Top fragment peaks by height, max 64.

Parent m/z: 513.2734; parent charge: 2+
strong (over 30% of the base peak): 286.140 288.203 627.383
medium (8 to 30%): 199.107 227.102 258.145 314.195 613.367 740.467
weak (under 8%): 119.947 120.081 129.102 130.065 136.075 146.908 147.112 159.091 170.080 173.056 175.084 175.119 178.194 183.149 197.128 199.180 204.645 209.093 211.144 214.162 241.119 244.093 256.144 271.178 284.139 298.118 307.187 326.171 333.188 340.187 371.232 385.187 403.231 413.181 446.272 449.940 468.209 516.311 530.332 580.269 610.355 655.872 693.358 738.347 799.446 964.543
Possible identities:
* EPLPWDLR (highly likely, 95%)
Modifications: none | Elemental formula: C48H72N12O13 | Bonds covered: 5 of 7 | From protein: Receptor-interacting serine/threonine-protein kinase 4 (RIPK4, P57078) | Protein positions: 111-118 | Organism: Homo sapiens | Measured neutral mass: 1024.532 Da | Peptide ends: one end was not made by the enzyme | Residues whose order the peaks leave open: E1-P2, P4-W5
Annotation:
| m/z | ion |
|---|---|
| 159.09 | imm W |
| 175.12 | y1+ |
| 199.11 | a2+ |
| 209.09 | b2-H2O+ |
| 227.10 | b2+ |
| 271.18 | y2-NH3+ |
| 288.20 | y2+ |
| 340.19 | b3+ |
| 403.23 | y3+ |
| 738.35 | b6+ |
| 799.45 | y6+ |

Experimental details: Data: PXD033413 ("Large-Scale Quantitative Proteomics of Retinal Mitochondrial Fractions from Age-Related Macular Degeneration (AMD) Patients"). In terms of species, the sample is from Homo sapiens. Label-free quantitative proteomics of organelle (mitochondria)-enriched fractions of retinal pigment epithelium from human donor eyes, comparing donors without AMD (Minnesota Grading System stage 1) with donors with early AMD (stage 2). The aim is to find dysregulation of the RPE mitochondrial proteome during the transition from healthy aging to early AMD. Sample details: material: retinal pigment epithelium, organelle-enriched fraction; clinical group: no AMD (Minnesota Grading System stage 1). The digest was prepared with trypsin. Acquisition instrument: Orbitrap Fusion Lumos.